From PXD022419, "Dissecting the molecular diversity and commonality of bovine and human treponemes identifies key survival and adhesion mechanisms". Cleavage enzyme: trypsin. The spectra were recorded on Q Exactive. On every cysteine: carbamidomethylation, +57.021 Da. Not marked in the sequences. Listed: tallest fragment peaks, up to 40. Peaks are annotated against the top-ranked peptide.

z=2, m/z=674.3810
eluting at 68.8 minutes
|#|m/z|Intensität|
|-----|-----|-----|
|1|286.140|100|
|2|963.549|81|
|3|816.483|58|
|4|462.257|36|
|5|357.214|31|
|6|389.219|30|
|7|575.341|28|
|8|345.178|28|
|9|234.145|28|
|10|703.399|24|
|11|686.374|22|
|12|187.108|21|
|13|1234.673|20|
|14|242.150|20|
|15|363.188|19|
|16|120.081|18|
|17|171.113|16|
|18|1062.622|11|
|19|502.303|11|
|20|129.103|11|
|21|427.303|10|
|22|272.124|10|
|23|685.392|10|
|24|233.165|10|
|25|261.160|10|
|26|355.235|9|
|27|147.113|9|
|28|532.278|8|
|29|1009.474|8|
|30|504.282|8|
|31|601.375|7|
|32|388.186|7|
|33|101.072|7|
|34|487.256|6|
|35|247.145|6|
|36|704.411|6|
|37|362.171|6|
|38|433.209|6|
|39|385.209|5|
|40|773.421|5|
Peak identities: 101.072 immonium Q; 120.081 immonium F; 129.103 y1-H2O; 147.113 y1; 171.113 b2; 233.165 int FL-CO; 234.145 y2; 242.150 int LQ; 247.145 int VF; 261.160 int FL; 272.124 int GDV; 286.140 b3; 345.178 y3-H2O; 355.235 int LQI; 357.214 a4; 362.171 int DVF; 363.188 y3; 385.209 b4; 389.219 int FLQ; 462.257 y4; 502.303 int FLQI; 504.282 a5; 532.278 b5; 575.341 y5; 685.392 y6-H2O; 686.374 y6-NH3; 703.399 y6; 773.421 b7; 816.483 y7; 963.549 y8; 1062.622 y9; 1234.673 y11
Peptide: LGDVFLQIVESK (0.99)
Formula: C62H102N14O19; Calculated monoisotopic mass: 1346.7446 Da; Mass error: +2.1 ppm; Explained intensity: 91%; Cleavages seen: 11 of 11; Observed mass: 1346.747 Da